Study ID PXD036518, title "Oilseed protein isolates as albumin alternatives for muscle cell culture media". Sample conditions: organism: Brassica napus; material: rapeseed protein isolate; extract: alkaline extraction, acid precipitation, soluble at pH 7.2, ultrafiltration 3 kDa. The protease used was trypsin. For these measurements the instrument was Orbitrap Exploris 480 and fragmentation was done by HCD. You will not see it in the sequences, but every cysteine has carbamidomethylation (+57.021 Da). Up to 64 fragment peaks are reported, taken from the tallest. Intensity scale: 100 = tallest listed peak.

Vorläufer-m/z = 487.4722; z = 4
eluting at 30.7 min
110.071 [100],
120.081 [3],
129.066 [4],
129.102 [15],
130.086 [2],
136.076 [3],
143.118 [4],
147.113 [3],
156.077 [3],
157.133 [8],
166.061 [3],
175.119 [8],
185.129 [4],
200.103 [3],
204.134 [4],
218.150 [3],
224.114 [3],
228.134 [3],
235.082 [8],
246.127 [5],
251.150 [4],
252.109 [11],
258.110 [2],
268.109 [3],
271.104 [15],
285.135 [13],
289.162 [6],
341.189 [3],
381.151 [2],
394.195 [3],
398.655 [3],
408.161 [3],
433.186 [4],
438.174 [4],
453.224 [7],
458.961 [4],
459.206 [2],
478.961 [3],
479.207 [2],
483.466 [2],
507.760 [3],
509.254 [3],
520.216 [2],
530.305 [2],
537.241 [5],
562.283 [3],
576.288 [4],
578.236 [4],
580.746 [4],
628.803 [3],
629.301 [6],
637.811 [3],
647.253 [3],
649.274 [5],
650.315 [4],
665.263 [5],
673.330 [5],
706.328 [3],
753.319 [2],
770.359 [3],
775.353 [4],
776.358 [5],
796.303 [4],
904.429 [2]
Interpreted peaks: immonium H at 110.071 | a2 at 224.114 | int LN at 228.134 | b2-17 at 235.082 | int LH at 251.150 | b2 at 252.109 | int EQ at 258.110 | y2 at 271.104 | b3 at 381.151 | b7^2 at 394.195 | y6^2 at 398.655 | y3 at 408.161 | y10^3 at 433.186 | b4 at 438.174 | y15^4 at 458.961 | b9^2 at 507.760 | b5-17 at 520.216 | b5 at 537.241 | b10^2 at 576.288 | y9^2 at 580.746 | y5-18 at 647.253 | y10^2 at 649.274 | y5 at 665.263 | b12^2 at 706.328 | b13^2 at 770.359 | y13-17^2 at 775.353 | y6 at 796.303
Peptide: NHEGVLHLNHMEQHHD, probability 0.99
Monoisotopic mass: 1945.8602 Da | Error: -0.2 ppm | Matched intensity: 57% | Bonds covered: 13 of 15 | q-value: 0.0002 | Measured neutral mass: 1945.860 Da